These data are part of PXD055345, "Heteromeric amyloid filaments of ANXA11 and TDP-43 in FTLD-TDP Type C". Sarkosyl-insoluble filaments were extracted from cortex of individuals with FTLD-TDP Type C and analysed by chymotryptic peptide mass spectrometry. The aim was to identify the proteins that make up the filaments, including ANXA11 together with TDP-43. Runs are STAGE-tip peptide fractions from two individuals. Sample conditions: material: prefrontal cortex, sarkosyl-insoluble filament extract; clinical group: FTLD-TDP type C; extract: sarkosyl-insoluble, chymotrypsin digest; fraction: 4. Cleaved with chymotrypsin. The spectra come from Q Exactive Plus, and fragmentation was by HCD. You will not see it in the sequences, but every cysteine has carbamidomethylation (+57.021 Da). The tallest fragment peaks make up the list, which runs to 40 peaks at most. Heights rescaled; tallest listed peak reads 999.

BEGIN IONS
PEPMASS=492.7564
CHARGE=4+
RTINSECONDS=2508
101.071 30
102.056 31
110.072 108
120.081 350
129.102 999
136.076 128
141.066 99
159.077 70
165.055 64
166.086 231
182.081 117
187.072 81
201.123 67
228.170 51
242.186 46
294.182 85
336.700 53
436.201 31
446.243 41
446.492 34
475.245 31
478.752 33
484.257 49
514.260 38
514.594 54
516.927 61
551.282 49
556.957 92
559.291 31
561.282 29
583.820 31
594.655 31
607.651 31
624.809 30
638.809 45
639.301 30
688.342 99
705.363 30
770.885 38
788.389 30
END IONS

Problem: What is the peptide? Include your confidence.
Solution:
1. ADIKMENGKSKGCGVVKF: 99%

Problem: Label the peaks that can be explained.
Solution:
166.086 → y1
294.182 → y2
583.820 → y11++
705.363 → y13++
770.885 → y14++
514.260 → y14+++
556.957 → y15+++
594.655 → y16+++
446.243 → y16++++
187.072 → b2
559.291 → b5
788.389 → b15++
159.077 → a2
102.056 → imm E
120.081 → imm F
446.492 → y16++++ 13C
514.594 → y14+++ 13C